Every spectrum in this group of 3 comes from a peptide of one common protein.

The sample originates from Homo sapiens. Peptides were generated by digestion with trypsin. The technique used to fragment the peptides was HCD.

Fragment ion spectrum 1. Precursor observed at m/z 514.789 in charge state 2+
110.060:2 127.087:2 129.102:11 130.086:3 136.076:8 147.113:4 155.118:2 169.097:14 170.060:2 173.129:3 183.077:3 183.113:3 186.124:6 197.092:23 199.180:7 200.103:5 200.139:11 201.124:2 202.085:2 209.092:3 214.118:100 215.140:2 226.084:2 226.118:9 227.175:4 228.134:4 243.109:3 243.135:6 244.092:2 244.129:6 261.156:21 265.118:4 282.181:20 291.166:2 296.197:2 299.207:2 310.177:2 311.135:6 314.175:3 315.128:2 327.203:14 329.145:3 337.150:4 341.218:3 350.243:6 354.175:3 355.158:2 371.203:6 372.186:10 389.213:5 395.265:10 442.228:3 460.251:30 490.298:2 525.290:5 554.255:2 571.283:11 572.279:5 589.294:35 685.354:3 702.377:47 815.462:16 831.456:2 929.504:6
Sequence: VNILEAQNK
Probability correct: 99%
Fragment assignments: 214.118 [b2]; 702.377 [y6]; 589.294 [y5]; 460.251 [y4]; 197.092 [b2-NH3]; 261.156 [y2]; 815.462 [y7]; 327.203 [b3]; 200.139 [NI-CO internal]; 129.102 [y1-H2O]; 571.283 [y5-H2O]; 372.186 [y3-NH3]; 199.180 [IL-CO internal]; 243.135 [LE internal]; 371.203 [y3-H2O]; 186.124 [a2]; 311.135 [EAQ-H2O internal]; 244.129 [y2-NH3]; 929.504 [y8]; 200.103 [AQ internal]; 389.213 [y3]; 147.113 [y1]; 228.134 [NI internal]; 227.175 [IL internal]; 329.145 [EAQ internal]; 130.086 [y1-NH3]; 243.109 [QN internal]; 685.354 [y6-NH3]; 341.218 [NIL internal]; 442.228 [LEAQ internal]; 299.207 [a3]; 215.140 [LE-CO internal]; 310.177 [b3-NH3]

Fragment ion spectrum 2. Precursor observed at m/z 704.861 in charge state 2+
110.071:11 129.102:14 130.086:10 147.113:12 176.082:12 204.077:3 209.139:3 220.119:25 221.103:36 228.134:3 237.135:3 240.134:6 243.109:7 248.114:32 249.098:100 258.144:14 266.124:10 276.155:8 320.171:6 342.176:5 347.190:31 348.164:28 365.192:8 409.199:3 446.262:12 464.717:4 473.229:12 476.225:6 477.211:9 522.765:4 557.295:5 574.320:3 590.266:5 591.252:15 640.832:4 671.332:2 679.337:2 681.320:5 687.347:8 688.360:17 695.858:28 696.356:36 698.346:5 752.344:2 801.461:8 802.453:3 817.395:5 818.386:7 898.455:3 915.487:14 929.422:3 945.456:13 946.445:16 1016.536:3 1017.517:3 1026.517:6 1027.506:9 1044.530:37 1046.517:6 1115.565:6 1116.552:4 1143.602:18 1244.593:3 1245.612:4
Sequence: QHVENLNQVAEK
Probability correct: 99%
Fragment assignments: 249.098 [b2-NH3]; 1044.530 [y9]; 696.356 [p-NH3^2+]; 248.114 [b2-H2O]; 347.190 [y3]; 695.858 [p-H2O^2+]; 348.164 [b3-NH3]; 1143.602 [y10]; 688.360 [y6]; 946.445 [b8-NH3]; 591.252 [b5-NH3]; 129.102 [y1-H2O]; 915.487 [y8]; 258.144 [y2-H2O]; 945.456 [b8-H2O]; 446.262 [y4]; 147.113 [y1]; 473.229 [b8-H2O^2+]; 110.071 [imm(H)]; 266.124 [b2]; 130.086 [y1-NH3]; 1027.506 [y9-NH3]; 477.211 [b4-NH3]; 365.192 [b3]; 276.155 [y2]; 243.109 [NQ internal]; 818.386 [b7-NH3]; 476.225 [b4-H2O]; 1026.517 [y9-H2O]; 1115.565 [b10-H2O]; 557.295 [y5-NH3]; 817.395 [b7-H2O]; 342.176 [NLN internal]; 590.266 [b5-H2O]; 1116.552 [b10-NH3]; 640.832 [y11^2+]; 522.765 [y9^2+]; 209.139 [HV-CO internal]; 898.455 [y8-NH3]; 237.135 [HV internal]; 574.320 [y5]; 409.199 [b7-H2O^2+]; 228.134 [NL internal]; 1244.593 [b11-H2O]; 671.332 [y6-NH3]

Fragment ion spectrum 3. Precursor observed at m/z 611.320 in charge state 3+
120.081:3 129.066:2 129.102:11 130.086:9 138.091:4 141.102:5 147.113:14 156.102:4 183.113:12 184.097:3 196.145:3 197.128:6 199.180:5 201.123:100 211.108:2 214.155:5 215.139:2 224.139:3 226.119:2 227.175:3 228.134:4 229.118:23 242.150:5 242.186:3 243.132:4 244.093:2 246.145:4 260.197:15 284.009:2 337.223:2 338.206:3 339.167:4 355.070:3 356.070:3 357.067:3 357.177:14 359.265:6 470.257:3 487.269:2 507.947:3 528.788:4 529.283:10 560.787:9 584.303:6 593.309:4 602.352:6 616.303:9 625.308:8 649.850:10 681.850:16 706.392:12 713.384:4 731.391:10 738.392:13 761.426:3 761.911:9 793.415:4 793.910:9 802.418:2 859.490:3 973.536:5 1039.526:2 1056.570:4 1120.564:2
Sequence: DLQLLEM[+15.9949]NKENEVLK
Probability correct: 99%
Fragment assignments: 201.123 [a2]; 229.118 [b2]; 681.850 [y11^2+]; 260.197 [y2]; 357.177 [b3]; 147.113 [y1]; 738.392 [y12^2+]; 706.392 [y12-CH4SO^2+]; 129.102 [y1-H2O]; 649.850 [y11-CH4SO^2+]; 731.391 [y6]; 793.910 [y13-NH3^2+]; 130.086 [y1-NH3]; 616.303 [y10-H2O^2+]; 560.787 [y9^2+]; 625.308 [y10^2+]; 359.265 [y3]; 602.352 [y5]; 199.180 [LL-CO internal]; 973.536 [y8]; 214.155 [LQ-CO internal]; 242.150 [LQ internal]; 528.788 [y9-CH4SO^2+]; 593.309 [y10-CH4SO^2+]; 243.132 [LE internal]; 1056.570 [y9-CH4SO]; 793.415 [y13-H2O^2+]; 339.167 [b3-H2O]; 713.384 [y6-H2O]; 242.186 [y2-H2O]; 227.175 [LL internal]; 470.257 [b4]; 859.490 [y7]; 215.139 [LE-CO internal]; 487.269 [y8^2+]; 211.108 [b2-H2O]; 244.093 [EN internal]; 802.418 [y13^2+]; 1120.564 [y9]

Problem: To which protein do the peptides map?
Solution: Coiled-coil domain-containing protein 68 (CCDC68, Q9H2F9).

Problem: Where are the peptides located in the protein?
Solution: DLQLLEMNKENEVLK (99-113), QHVENLNQVAEK (169-180), VNILEAQNK (285-293).

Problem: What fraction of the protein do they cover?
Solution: Sequence coverage: 36/335 residues, 11%.